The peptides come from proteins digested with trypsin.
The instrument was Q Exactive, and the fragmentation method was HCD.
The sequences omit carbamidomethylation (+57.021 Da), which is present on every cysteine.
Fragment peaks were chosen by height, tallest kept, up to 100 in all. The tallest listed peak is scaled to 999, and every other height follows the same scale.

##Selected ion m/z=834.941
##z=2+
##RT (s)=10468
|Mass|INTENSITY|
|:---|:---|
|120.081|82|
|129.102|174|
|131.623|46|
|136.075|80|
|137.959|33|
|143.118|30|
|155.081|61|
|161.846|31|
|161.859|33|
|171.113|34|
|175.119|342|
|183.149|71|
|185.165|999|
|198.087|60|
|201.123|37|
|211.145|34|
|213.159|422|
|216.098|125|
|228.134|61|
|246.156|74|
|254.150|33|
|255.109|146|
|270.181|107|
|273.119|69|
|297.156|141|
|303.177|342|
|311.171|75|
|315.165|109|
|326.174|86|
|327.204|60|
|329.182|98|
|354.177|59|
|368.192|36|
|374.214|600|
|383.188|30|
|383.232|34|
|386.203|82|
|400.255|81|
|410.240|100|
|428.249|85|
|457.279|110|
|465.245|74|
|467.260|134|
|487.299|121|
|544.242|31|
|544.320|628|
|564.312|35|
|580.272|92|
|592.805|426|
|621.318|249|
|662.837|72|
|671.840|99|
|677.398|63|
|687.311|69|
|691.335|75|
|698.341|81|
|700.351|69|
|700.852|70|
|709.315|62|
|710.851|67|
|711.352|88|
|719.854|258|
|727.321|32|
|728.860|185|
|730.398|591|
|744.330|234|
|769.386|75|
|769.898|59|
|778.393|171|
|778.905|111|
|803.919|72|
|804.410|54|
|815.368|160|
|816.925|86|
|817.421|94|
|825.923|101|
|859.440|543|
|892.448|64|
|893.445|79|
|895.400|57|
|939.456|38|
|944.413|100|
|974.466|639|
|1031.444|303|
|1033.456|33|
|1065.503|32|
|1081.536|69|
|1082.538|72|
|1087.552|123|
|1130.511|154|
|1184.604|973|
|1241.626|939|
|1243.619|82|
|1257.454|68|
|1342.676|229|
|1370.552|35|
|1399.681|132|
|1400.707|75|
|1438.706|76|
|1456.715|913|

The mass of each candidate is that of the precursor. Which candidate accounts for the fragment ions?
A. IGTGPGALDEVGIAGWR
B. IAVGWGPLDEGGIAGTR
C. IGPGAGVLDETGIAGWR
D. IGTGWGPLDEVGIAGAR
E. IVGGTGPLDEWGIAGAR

IVGGTGPLDEWGIAGAR, choice E. b and y ions that find a matching peak: 5 for A, 2 for B, 3 for C, 9 for D and 24 for E.

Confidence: confident
Assigned peaks: 185.17 a2, 1184.60 y11, 1241.63 y12, 1456.72 y15, 974.47 y9, 544.32 y6, 374.21 y4, 730.40 y7, 859.44 y8, 592.81 y11(2+), 213.16 b2, 303.18 y3, 175.12 y1, 719.85 y15-H2O(2+), 621.32 y12(2+), 1342.68 y13, 728.86 y15(2+), 778.39 y16(2+), 467.26 b6-H2O, 216.10 int(GGT), 1087.55 y10, 487.30 y5, 315.17 int(VGGT), 270.18 b3, 410.24 b5-H2O, 671.84 y13(2+), 428.25 b5, 400.26 a5, 1438.71 y15-H2O, 769.39 y16-H2O(2+), 246.16 y2, 662.84 y13-H2O(2+), 183.15 int(PL-CO), 700.85 y14(2+) M+1, 700.35 y14(2+), 273.12 int(GGTG), 677.40 b8-H2O, 155.08 int(GP), 327.20 b4, 198.09 int(GGT-H2O), 564.31 b7-H2O, 171.11 int(GI), 211.15 int(PL), 544.24 int(LDEW), 143.12 int(GI-CO)